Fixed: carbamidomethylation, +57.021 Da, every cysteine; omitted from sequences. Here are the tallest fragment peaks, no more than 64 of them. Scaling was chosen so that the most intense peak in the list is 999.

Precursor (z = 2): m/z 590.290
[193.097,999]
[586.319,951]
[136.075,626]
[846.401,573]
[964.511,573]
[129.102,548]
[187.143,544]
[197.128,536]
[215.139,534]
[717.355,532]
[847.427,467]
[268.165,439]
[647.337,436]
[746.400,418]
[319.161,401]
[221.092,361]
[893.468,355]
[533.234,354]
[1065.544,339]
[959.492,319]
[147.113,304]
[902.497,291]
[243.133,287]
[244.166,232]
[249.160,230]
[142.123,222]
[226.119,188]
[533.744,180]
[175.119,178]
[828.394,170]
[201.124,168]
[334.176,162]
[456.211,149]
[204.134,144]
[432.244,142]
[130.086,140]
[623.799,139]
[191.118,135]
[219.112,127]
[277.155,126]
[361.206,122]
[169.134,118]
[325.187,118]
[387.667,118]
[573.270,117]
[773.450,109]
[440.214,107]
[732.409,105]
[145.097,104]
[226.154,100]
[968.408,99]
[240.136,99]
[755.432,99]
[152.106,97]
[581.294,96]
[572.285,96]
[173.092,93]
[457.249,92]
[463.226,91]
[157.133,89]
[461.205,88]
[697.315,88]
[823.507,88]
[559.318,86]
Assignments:
- y1-H2O, 129.10
- y1-NH3, 130.09
- imm. Y, 136.08
- y1, 147.11
- a2, 193.10
- b2, 221.09
- internal-PQV, 325.19
- b3, 334.18
- y3, 361.21
- internal-PQVD, 440.21
- y5, 586.32
- y6, 717.36
- y7-H2O, 828.39
- y7, 846.40
- y8, 959.49
Shortlist:
1) GYLEMPQVDK - 0.99
PTMs: none | Molecular formula: C52H82N12O17S | Intensity explained: 37% | Cleavages seen: 6 of 9 | Neutral mass: 1178.565 Da

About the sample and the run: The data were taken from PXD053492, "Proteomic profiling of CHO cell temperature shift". Origin (species): Cricetulus griseus. Conditions of this sample: strain: CHO-K1 (monoclonal antibody producing); material: cells; medium: SFM-II; treatment: 37 °C (no shift). For digestion, trypsin was used. Acquisition details: instrument Orbitrap Eclipse, fragmentation HCD.